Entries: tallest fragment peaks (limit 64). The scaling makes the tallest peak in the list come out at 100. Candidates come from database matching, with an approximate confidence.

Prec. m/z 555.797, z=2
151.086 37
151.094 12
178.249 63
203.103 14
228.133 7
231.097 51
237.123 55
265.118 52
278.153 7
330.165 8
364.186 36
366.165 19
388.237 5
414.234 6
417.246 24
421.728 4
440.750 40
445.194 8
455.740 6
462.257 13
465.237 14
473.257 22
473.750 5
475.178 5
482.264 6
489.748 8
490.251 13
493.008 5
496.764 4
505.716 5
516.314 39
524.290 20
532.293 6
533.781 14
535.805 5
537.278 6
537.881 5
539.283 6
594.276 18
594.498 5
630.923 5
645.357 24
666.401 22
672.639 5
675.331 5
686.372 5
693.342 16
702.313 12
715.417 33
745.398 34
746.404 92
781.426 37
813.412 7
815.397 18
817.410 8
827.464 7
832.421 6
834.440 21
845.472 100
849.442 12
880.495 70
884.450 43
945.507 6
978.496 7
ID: TEVDIKMKF
ID confidence: secure
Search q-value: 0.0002 | Protein match: Sterile alpha motif domain-containing protein 9-like (SAMD9L, Q8IVG5) | Protein positions: 209-217 | Species: Homo sapiens | Order not fixed by the main ion series: T1-E2, I5-K6
Fragment ions:
151.086 37 ?
151.094 12 ?
178.249 63 ?
203.103 14 a2
228.133 7 ?
231.097 51 b2
237.123 55 ?
265.118 52 ?
278.153 7 ?
330.165 8 b3
364.186 36 ?
366.165 19 ?
388.237 5 internal KMK
414.234 6 ?
417.246 24 ?
421.728 4 ?
440.750 40 y7++
445.194 8 b4
455.740 6 ?
462.257 13 ?
465.237 14 ?
473.257 22 b8++
473.750 5 ?
475.178 5 ?
482.264 6 ?
489.748 8 ?
490.251 13 ?
493.008 5 ?
496.764 4 ?
505.716 5 ?
516.314 39 ?
524.290 20 ?
532.293 6 ?
533.781 14 ?
535.805 5 ?
537.278 6 ?
537.881 5 ?
539.283 6 ?
594.276 18 ?
594.498 5 ?
630.923 5 ?
645.357 24 ?
666.401 22 y5
672.639 5 ?
675.331 5 ?
686.372 5 b6
693.342 16 ?
702.313 12 ?
715.417 33 ?
745.398 34 ?
746.404 92 ?
781.426 37 y6
813.412 7 ?
815.397 18 ?
817.410 8 b7
827.464 7 ?
832.421 6 ?
834.440 21 ?
845.472 100 ?
849.442 12 ?
880.495 70 y7
884.450 43 ?
945.507 6 b8
978.496 7 ?

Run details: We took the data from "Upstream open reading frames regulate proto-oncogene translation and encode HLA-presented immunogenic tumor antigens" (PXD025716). Source organism: Homo sapiens. Conditions of this sample: material: CD34-enriched hematopoietic progenitor cells from mobilized blood; clinical group: benign (no hematological malignancy); extract: HLA class I peptides (W6/32 immunoaffinity); method: nano-LC-MS/MS, Orbitrap Fusion Lumos, CID, positive. Digestion enzyme: none used. The technique used to fragment the peptides was CID.